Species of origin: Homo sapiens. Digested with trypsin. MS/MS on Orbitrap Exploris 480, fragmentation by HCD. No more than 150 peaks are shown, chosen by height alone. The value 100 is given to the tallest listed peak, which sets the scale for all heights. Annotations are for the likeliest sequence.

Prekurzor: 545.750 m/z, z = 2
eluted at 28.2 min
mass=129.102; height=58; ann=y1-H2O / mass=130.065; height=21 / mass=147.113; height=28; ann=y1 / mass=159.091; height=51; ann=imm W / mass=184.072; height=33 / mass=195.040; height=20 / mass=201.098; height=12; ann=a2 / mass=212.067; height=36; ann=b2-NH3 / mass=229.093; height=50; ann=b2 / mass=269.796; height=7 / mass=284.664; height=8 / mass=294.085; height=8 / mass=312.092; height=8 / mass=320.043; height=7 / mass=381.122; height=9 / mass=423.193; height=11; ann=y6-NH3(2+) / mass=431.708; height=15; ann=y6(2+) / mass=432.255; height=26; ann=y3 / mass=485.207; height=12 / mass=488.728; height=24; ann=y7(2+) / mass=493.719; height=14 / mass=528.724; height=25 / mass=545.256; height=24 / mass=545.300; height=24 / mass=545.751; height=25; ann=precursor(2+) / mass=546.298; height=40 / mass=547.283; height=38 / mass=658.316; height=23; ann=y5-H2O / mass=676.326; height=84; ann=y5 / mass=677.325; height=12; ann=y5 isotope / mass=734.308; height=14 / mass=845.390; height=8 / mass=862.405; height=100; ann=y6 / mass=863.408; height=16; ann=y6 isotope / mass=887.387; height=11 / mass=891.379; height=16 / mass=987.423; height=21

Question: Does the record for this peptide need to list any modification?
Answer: Nope.

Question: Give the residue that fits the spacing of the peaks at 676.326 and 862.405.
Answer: Gap of 186.079 observed, consistent with residue mass 186.079 for tryptophan (W).

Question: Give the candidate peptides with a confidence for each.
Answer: NNWEDREK, probability 99%

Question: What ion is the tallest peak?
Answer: m/z 862.405 is identified as y6, representing the last 6 residues (WEDREK), charge 1+.

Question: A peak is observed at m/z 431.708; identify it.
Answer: m/z: 431.708 | Ion: y6(2+) | Description: the last 6 residues (WEDREK), charge 2+

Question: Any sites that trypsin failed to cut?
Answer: 1 altogether: after R6.